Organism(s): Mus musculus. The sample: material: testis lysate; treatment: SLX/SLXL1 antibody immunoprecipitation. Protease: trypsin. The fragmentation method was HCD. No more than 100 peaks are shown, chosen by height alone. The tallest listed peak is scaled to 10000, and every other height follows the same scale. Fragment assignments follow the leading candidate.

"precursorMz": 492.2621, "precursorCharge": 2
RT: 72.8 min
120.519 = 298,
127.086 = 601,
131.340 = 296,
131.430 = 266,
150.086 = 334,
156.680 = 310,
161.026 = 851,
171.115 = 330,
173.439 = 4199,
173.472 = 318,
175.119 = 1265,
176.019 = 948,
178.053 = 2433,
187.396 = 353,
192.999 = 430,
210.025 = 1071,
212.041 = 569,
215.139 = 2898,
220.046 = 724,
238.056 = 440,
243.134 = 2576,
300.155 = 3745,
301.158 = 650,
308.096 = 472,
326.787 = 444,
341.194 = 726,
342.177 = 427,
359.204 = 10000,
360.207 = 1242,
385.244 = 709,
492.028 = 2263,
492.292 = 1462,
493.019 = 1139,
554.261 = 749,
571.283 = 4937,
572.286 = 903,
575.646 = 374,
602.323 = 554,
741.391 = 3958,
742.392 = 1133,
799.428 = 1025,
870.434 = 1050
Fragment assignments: 175.119 = y1, 359.204 = y3, 571.283 = y5, 741.391 = y7, 870.434 = y8, 243.134 = b2, 300.155 = b3, 341.194 = y3-H2O, 342.177 = y3-NH3, 554.261 = y5-NH3, 215.139 = a2, 301.158 = b3 13C, 360.207 = y3 13C, 572.286 = y5 13C, 742.392 = y7 13C
Assignment: LEGLPDPSR (secure)
PTMs: none; Mass error: +1.3 ppm; Share of listed intensity explained: 61%; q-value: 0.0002; Taxon: Mus musculus